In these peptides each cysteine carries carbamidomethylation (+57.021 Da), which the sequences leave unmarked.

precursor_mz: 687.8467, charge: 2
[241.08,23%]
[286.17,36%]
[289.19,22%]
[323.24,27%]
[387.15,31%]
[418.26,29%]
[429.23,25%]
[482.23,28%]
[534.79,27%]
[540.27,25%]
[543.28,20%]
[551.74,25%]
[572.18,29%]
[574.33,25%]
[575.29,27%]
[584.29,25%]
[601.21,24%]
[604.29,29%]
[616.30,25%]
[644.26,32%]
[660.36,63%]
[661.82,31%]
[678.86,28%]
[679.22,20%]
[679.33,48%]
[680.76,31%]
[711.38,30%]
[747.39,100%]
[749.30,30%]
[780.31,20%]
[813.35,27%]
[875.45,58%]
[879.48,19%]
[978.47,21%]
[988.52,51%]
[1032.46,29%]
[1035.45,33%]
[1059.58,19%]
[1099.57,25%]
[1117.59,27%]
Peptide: QEELQSSVADLR [90%]
Elemental formula: C56H95N17O23 | Mass error: +0.1 ppm | Explained intensity: 38% | Bonds covered: 5 of 11 | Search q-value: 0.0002
Peaks accounted for: 241.08 -> b2-17, 387.15 -> b3, 429.23 -> y8-18^2, 482.23 -> b4-18, 660.36 -> y6, 679.33 -> precursor-17^2, 747.39 -> y7, 875.45 -> y8, 988.52 -> y9, 1099.57 -> y10-18, 1117.59 -> y10

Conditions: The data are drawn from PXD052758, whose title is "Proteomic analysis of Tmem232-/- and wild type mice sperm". Sample source (organism): Mus musculus. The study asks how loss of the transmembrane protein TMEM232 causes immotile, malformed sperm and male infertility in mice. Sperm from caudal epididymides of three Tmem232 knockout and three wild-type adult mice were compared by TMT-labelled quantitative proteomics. Sample details: material: sperm from caudal epididymis; time: 8 weeks old; multiplexed genotypes: Tmem232 knockout and wild type. Enzymatic digestion was performed using trypsin. These spectra were measured on timsTOF Pro. Fragment peaks have been charge-reduced to 1+ wherever their charge could be determined.